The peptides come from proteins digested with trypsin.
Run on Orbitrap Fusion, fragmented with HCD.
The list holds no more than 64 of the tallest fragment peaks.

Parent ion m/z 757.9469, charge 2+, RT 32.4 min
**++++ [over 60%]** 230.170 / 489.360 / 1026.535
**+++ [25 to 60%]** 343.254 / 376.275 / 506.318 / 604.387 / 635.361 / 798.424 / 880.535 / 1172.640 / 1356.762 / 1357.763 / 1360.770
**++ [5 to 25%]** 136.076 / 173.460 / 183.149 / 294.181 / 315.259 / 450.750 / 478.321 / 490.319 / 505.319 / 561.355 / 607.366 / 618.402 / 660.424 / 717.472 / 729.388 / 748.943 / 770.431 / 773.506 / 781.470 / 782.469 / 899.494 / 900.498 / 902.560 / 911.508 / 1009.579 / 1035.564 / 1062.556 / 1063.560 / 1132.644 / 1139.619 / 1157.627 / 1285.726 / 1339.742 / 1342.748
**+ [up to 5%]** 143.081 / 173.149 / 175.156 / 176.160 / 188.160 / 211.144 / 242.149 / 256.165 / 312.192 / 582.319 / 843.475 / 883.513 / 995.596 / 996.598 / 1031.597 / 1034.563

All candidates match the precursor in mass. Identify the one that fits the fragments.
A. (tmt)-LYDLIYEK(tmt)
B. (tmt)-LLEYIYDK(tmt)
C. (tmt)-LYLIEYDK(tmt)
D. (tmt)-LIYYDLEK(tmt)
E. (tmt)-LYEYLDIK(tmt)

E, i.e. (tmt)-LYEYLDIK(tmt). Matches (b and y ions) = 8 for A, 4 for B, 6 for C, 7 for D and 14 for E.

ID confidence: firm, 99%
Fragment matches: [(376.275, "y1"), (489.360, "y2"), (604.387, "y3"), (717.472, "y4"), (880.535, "y5"), (1009.579, "y6"), (1172.640, "y7"), (343.254, "b1"), (506.318, "b2"), (635.361, "b3"), (798.424, "b4"), (911.508, "b5"), (1026.535, "b6"), (1139.619, "b7"), (315.259, "a1"), (478.321, "a2"), (607.366, "a3"), (770.431, "a4"), (883.513, "a5"), (748.943, "precursor-H2O++"), (136.076, "imm(Y)"), (230.170, "whole tag")]
Apparently also in the isolation window: (tmt)-HSQFIGYPITLYLEK(tmt), 3+, precursor 756.43. Ions: y2 505.319, b3 582.319, y3 618.402, b4 729.388, y4 781.470, b6 899.494, y6 995.596, b7 1062.556